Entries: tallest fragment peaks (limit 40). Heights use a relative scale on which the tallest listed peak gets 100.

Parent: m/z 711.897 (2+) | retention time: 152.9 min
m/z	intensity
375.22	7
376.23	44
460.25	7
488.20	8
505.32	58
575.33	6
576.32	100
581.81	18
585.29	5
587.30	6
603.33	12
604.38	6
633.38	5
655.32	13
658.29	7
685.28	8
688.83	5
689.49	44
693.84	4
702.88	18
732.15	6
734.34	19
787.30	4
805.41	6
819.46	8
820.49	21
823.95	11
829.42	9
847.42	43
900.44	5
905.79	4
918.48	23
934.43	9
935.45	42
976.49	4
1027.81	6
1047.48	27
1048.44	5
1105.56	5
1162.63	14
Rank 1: IFGGLDMLAEK(+229.16)
Match confidence: very strong, 99%
Elemental formula: C62[13C]4H108N13[15N]O18S | Theoretical neutral mass: 1421.7791 Da | Intensity explained: 87% | Backbone bonds with an ion: 10 of 10 | From protein: Acidic leucine-rich nuclear phosphoprotein 32 family member B (ANP32B, Q92688) | Protein positions: 76-86 | Protein's organism: Homo sapiens | Order taken from the database: none
Ion assignments:
376.23	y1+
505.32	y2+
576.32	y3+
689.49	y4+
820.49	y5+
935.45	y6+
1105.56	y8+
1162.63	y9+
581.81	y9++
655.32	y10++
375.22	b4+
488.20	b5+
603.33	b6+
734.34	b7+
847.42	b8+
918.48	b9+
1047.48	b10+
585.29	b6-H2O+
829.42	b8-H2O+
900.44	b9-H2O+
460.25	a5+
575.33	a6+
819.46	a8+
702.88	precursor-H2O++
604.38	b6+ 13C
1048.44	b10+ 13C

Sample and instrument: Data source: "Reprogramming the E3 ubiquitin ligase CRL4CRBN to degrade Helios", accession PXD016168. Material from Homo sapiens was analysed. Recorded for this sample: run type: fraction series; strain: Jurkat; material: cells; health: T-cell acute lymphoblastic leukemia cell line; time: 4 hours; tmt channels: vehicle (DMSO) x3, ALV1 1 µM, ALV2 1 µM; fraction: 5. Enzymatic digestion was performed using trypsin. Fragmentation: CID; instrument: Orbitrap Fusion Lumos. Fragments were measured at unit resolution, so match them within 0.5 m/z.